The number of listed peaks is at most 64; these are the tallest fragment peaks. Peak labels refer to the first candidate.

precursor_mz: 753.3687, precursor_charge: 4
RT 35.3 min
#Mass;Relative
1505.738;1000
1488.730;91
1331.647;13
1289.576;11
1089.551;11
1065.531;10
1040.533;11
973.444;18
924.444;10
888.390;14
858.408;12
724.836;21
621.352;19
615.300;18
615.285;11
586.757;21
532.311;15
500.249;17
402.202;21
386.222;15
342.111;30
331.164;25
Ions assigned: 1505.738 b14 | 615.285 b6-NH3 | 1488.730 b14-NH3
Hits:
1. ANLDAFM(ox)KNVQGSIKEGNIEAAIASC(cam)DK, about even

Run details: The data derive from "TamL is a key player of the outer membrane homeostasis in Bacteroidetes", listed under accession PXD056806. The biological material was derived from Flavobacterium johnsoniae. Conditions of this sample: medium: CYE medium. enzyme=trypsin. The mass spectrometer was timsTOF Pro.